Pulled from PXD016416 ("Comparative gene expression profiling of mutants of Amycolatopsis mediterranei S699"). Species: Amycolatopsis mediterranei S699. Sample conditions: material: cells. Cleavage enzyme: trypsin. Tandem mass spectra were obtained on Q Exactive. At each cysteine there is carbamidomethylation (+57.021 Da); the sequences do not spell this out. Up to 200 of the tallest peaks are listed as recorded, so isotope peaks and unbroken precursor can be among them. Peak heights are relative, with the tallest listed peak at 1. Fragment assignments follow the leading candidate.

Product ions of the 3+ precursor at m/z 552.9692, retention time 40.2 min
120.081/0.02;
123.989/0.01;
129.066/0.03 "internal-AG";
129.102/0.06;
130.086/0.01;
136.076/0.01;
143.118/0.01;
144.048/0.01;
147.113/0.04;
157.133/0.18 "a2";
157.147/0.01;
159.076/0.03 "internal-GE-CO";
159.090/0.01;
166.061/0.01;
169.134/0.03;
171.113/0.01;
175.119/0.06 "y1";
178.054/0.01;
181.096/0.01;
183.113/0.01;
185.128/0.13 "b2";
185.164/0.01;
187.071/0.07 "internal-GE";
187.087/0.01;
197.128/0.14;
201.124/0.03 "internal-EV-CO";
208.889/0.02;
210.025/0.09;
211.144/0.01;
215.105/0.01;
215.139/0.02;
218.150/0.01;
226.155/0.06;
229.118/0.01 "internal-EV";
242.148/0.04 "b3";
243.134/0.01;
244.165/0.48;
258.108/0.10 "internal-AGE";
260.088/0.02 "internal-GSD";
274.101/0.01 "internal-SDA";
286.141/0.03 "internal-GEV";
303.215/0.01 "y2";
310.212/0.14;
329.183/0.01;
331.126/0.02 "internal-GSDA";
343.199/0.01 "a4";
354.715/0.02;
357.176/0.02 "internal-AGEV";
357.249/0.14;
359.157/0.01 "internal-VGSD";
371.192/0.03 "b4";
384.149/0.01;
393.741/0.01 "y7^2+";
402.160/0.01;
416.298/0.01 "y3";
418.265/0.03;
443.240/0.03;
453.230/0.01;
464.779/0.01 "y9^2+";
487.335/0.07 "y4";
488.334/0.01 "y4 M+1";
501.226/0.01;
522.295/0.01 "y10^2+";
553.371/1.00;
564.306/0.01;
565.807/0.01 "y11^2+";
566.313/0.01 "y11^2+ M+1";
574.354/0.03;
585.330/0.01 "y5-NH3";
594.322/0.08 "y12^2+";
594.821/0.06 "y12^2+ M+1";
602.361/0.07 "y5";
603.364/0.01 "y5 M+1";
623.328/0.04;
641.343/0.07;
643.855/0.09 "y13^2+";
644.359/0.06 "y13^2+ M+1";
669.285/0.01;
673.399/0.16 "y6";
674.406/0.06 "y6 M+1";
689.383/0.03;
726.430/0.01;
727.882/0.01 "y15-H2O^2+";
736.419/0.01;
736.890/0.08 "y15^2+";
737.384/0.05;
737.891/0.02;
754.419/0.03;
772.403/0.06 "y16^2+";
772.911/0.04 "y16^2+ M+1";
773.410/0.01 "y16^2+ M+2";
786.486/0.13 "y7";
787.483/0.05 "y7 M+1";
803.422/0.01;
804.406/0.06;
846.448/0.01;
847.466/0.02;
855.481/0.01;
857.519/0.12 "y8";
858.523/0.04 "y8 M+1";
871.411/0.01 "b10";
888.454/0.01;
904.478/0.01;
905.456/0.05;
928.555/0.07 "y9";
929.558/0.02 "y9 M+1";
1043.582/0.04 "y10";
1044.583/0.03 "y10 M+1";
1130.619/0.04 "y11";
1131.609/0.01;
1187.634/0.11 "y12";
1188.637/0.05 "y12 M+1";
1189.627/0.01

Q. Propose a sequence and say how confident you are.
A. IAGEVGSDAALADALKR
Posterior probability: 0.99
Likely co-fragmented peptide: KWGAPTITNDGVSIAK (3+), giving y1 147.113, y2 218.150, y4 418.265, b4 443.240, y6 574.354, b6 641.343, y7 689.383, b7 754.419, y8 803.422, y9 904.478